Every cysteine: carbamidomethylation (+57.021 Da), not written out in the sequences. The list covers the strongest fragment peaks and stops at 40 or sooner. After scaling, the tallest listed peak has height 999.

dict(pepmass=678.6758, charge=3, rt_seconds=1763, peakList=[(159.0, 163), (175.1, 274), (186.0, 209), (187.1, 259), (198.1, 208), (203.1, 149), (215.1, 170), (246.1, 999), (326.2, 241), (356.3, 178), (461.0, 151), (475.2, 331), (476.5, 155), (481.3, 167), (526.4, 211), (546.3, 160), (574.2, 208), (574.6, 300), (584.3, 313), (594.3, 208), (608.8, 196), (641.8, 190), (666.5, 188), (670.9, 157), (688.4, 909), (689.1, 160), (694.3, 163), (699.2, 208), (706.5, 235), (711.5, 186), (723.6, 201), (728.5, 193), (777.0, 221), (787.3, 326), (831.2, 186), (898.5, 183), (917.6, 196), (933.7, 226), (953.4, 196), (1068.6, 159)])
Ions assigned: 175.1: y1, 246.1: y2, 475.2: y4, 481.3: b4-H2O, 574.2: y5, 584.3: a5, 594.3: b5-H2O, 688.4: y6, 787.3: y7, 953.4: y16++ or b8-H2O
Ranked matches:
1. KKELIEDDFEVNVNDAR: high
Elemental formula: C87H140N24O32; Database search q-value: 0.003; Residues the ladder does not order: K1-E10, N14-D15

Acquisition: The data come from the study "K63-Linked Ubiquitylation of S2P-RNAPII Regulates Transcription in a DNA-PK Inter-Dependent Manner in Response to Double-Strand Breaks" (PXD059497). Organism: Homo sapiens. Sample details: strain: U2OS; material: cell lysate immunoprecipitate; treatment: untreated control; antibody: control IgG; extract: immunoprecipitation, on-bead digestion. Digested with trypsin. Measured on Orbitrap Fusion Lumos (HCD). Fragment tolerance: 0.5 m/z.